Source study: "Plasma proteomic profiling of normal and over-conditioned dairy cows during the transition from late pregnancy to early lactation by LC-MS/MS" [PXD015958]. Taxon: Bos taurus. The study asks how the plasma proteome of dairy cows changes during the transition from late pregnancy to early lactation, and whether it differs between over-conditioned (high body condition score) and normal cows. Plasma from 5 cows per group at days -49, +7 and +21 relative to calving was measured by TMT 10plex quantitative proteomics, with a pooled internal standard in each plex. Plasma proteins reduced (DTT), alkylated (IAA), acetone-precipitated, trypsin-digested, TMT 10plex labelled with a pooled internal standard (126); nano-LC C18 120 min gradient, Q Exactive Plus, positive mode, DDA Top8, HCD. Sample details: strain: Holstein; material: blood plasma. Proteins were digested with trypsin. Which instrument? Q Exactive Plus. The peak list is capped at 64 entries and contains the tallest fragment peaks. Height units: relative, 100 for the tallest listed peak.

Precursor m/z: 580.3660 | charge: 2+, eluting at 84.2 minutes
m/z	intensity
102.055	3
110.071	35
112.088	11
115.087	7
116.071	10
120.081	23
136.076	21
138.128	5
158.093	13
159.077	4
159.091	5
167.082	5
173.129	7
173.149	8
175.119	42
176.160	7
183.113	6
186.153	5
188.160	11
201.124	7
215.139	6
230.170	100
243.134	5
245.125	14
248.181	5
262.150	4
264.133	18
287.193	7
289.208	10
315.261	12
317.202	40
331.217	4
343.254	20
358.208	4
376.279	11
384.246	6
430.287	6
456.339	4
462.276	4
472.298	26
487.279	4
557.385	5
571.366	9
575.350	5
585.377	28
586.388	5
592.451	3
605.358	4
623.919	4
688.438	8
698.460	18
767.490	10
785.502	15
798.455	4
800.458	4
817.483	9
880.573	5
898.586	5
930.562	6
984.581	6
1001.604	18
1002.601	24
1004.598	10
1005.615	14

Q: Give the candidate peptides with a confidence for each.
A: [+229.1629]-LELLSLSR
Assignment confidence: 99%
Other contenders: none in contention

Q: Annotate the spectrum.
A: imm. E at 102.055 | imm. R-NH3 at 112.088 | y_1-NH3 at 158.093 | y_1 at 175.119 | intact tag at 230.170 | y_2-NH3 at 245.125 | y_2 at 262.150 | a_1 at 315.261 | b_1 at 343.254 | y_3-NH3 at 358.208 | b_2 at 472.298 | a_3 at 557.385 | precursor-H2O 2+ at 571.366 | y_5 at 575.350 | b_3 at 585.377 | y_6 at 688.438 | b_4 at 698.460 | b_5-H2O at 767.490 | b_5 at 785.502 | y_7-NH3 at 800.458 | y_7 at 817.483 | b_6-H2O at 880.573 | b_6 at 898.586

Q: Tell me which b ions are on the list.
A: b1, b2, b3, b4, b5 and b6.

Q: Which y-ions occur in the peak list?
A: y1, y2, y5, y6 and y7.

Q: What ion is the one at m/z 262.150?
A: The peak at m/z 262.150 belongs to y_2, i.e. the last 2 residues (SR), charge 1+.